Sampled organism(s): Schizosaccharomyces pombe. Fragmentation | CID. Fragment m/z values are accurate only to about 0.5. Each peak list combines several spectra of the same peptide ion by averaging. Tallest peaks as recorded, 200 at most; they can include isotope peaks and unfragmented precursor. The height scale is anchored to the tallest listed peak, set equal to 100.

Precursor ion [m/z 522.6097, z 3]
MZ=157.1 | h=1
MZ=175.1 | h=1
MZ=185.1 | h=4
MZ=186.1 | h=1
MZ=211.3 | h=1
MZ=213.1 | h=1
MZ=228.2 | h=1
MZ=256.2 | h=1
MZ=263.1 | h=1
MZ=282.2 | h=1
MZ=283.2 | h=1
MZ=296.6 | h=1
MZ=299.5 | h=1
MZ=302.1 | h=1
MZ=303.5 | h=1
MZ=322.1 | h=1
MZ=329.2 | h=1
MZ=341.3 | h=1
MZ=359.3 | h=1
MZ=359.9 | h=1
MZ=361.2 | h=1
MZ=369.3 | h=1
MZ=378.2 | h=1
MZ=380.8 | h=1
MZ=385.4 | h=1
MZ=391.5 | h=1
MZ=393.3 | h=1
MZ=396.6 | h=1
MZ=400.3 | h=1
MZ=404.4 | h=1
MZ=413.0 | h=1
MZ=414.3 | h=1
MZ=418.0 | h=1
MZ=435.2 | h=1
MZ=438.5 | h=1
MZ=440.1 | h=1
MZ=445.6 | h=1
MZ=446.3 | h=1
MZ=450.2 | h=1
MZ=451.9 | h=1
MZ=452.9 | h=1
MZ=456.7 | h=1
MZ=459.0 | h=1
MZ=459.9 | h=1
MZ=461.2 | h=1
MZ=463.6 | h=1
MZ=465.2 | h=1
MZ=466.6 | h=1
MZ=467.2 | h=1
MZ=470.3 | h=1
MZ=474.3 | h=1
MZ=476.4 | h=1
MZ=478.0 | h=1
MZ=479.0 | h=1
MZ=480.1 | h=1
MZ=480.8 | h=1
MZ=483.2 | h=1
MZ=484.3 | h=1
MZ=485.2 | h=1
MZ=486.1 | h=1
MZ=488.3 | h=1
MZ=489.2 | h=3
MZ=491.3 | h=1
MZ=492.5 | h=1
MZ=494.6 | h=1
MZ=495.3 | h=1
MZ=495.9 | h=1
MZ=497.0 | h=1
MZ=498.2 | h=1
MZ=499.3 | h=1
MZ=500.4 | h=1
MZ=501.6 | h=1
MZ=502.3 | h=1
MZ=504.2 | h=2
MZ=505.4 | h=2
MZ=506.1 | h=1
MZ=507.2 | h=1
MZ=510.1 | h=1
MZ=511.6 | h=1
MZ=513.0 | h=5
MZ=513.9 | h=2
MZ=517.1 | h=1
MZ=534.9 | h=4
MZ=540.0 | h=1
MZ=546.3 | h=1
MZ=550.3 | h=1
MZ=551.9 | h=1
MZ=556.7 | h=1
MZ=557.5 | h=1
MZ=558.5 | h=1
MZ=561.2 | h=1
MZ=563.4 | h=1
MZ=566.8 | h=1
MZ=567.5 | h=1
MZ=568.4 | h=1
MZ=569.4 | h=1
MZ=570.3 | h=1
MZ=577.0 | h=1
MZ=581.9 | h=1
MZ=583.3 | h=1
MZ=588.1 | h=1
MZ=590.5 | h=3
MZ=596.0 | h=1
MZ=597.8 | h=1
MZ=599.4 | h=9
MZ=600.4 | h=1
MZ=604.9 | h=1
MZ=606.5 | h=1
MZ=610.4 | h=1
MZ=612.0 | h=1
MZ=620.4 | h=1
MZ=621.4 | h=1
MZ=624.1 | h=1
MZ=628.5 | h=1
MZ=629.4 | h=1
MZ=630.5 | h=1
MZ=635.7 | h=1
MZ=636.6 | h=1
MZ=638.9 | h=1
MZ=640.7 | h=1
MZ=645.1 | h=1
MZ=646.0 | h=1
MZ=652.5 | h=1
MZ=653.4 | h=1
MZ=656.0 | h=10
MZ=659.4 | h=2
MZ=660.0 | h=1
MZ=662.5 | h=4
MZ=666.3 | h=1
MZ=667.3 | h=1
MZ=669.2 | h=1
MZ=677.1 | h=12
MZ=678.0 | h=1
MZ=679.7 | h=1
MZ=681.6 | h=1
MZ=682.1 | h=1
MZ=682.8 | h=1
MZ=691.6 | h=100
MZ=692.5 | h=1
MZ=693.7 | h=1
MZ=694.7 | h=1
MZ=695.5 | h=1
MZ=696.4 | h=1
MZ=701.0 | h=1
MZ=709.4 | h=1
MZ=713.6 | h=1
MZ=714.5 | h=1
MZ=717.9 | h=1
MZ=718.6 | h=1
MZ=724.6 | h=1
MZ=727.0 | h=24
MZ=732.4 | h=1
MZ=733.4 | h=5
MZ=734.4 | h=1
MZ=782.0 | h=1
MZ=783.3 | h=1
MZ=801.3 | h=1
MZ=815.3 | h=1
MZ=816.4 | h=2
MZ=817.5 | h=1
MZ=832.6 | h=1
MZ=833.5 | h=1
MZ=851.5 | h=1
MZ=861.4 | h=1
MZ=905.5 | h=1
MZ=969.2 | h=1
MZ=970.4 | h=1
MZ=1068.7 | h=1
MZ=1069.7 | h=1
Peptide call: IAAIEVHYSM(+15.99)LFR
P(correct): 99%
Lower-ranked matches: none
PTMs: oxidation on M10
Backbone bonds with an ion: 5 of 12
From protein: Uncharacterized oxidoreductase C3A11.11c (SPAC3A11.11c, O14125)
Residues: 169-181
Residues whose order the peaks leave open: V6-R13
Peaks accounted for: 691.6 y11^2, 727.0 y12^2, 656.0 y10^2, 599.4 y9^2, 185.1 b2, 534.9 y8^2, 590.5 y9-H2O^2